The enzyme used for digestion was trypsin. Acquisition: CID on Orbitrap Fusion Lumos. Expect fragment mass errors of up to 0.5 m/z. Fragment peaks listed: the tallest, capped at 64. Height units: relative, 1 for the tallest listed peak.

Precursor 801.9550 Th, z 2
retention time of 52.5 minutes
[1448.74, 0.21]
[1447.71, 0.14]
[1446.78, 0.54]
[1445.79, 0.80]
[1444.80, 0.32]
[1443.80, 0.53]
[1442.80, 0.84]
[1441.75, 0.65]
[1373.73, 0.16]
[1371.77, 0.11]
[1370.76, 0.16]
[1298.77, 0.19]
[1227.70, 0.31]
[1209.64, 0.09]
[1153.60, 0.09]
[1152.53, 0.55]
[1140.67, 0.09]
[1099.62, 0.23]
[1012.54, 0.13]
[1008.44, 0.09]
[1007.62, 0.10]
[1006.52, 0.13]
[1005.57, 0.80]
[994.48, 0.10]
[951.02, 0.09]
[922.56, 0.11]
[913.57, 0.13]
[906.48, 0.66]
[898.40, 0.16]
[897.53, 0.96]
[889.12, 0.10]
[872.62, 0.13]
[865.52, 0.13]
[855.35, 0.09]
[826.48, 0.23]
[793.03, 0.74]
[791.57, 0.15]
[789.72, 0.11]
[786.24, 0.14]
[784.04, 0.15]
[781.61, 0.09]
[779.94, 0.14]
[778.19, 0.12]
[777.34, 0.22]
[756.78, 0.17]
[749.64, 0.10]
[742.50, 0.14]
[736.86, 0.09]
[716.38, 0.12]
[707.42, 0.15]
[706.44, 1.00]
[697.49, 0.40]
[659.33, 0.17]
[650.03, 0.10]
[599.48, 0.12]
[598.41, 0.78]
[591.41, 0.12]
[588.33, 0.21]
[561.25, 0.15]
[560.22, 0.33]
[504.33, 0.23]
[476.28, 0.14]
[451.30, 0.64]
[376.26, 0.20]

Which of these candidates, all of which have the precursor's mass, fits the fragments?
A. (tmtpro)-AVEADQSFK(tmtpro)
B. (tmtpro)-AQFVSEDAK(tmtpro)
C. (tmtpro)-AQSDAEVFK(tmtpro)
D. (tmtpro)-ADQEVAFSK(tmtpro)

Answer: C

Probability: 99%
Peaks accounted for: 376.26 is b1, 451.30 is y1, 476.28 is a2, 504.33 is b2, 591.41 is b3, 598.41 is y2, 599.48 is y2 isotope, 697.49 is y3, 706.44 is b4, 707.42 is b4 isotope, 777.34 is b5, 778.19 is b5 isotope, 793.03 is precursor-18^2+, 826.48 is y4, 897.53 is y5, 898.40 is y5 isotope, 906.48 is b6, 1005.57 is b7, 1006.52 is b7 isotope, 1012.54 is y6, 1099.62 is y7, 1152.53 is b8, 1153.60 is b8 isotope, 1209.64 is y8-18, 1227.70 is y8